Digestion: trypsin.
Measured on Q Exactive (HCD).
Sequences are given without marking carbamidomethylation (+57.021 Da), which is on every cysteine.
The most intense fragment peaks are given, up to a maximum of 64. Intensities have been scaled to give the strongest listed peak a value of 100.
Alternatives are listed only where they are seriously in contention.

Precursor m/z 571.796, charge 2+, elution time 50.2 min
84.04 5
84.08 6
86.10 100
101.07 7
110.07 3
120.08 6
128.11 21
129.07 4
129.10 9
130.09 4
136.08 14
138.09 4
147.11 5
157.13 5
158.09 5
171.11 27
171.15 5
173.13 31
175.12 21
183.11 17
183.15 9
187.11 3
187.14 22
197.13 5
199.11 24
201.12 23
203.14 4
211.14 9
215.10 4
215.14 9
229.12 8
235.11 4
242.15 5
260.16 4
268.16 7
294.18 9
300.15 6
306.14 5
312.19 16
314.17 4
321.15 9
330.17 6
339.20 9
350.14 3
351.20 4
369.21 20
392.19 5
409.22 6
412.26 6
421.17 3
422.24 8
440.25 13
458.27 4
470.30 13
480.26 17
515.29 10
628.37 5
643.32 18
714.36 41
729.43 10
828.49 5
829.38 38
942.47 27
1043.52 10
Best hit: VTLDAYAAYR [confident, 99%]
Modifications: none
Formula: C52H79N13O16
Calculated monoisotopic mass: 1141.5768 Da
Share of listed intensity explained: 59%
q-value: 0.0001
Measured neutral mass: 1141.577 Da
Interpreted peaks:
| m/z | ion |
|---|---|
| 175.12 | y1 |
| 409.22 | y3 |
| 480.26 | y4 |
| 643.32 | y5 |
| 714.36 | y6 |
| 829.38 | y7 |
| 942.47 | y8 |
| 1043.52 | y9 |
| 201.12 | b2 |
| 158.09 | y1-NH3 |
| 321.15 | y2-NH3 |
| 392.19 | y3-NH3 |
| 183.11 | b2-H2O |
| 173.13 | a2 |
| 187.14 | int TL-CO |
| 197.13 | int TL-H2O |
| 215.14 | int TL |
| 229.12 | int LD |
| 235.11 | int AY |
| 300.15 | int LDA |
| 306.14 | int AYA |
| 330.17 | int TLD |
| 350.14 | int DAY |
| 421.17 | int DAYA |
| 86.10 | imm L/I |
| 136.08 | imm Y |